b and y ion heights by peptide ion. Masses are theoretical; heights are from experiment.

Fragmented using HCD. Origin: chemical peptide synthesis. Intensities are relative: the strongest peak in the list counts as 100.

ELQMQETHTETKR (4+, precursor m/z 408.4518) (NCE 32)
175.119 67 y1
202.634 29 y3^2+
257.808 3 y6^3+
291.491 5 y7^3+
303.214 17 y2
317.680 19 y5^2+
371.193 28 b3
386.209 60 y6^2+
404.262 40 y3
420.872 3 y10^3+
436.733 45 y7^2+
486.229 5 b12^3+
501.254 34 y8^2+
533.304 47 y4
565.283 21 y9^2+
630.804 10 y10^2+
634.352 100 y5
771.411 19 y6
872.458 14 y7
1001.501 3 y8

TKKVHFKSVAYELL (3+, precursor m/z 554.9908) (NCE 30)
132.102 40 y1
230.150 8 b2
245.186 27 y2
358.245 3 b3
457.313 6 b4
528.322 4 b9^2+
537.292 2 y4
563.840 15 b10^2+
594.372 5 b5
645.372 22 b11^2+
707.397 2 y6
709.893 100 b12^2+
717.411 2 y12^2+
741.441 4 b6
766.435 31 b13^2+
1055.636 1 b9
1126.673 2 b10

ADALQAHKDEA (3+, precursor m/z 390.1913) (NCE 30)
187.071 100 b2
399.691 15 y7^2+
456.233 48 y8^2+
462.219 46 y4
491.751 39 y9^2+
549.265 32 y10^2+
599.278 48 y5
670.315 68 y6
798.374 30 y7
911.458 10 y8

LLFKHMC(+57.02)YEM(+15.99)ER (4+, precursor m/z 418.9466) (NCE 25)
175.119 48 y1
226.102 8 y3^2+
227.175 46 b2
304.162 100 y2
320.202 2 b5^2+
408.196 6 b9^3+
451.197 77 y3
465.738 19 b7^2+
482.870 29 y10^3+
500.222 12 b11^3+
520.565 23 y11^3+
547.270 42 b8^2+
580.240 10 y4
586.220 8 y8^2+
611.791 33 b9^2+
639.398 2 b5
650.268 10 y9^2+
723.802 8 y10^2+
743.303 4 y5
770.438 4 b6
930.469 2 b7

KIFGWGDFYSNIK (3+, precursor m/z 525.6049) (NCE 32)
147.113 14 y1
242.186 8 b2
260.197 14 y2
312.671 6 y5^2+
374.240 10 y3
386.205 10 y6^2+
389.255 12 b3
446.276 9 b4
461.272 97 y4
624.335 100 y5
632.355 12 b5
658.309 2 b11^2+
689.377 8 b6
771.404 32 y6
804.404 53 b7
886.430 8 y7
943.452 15 y8
951.472 13 b8
1186.553 2 y10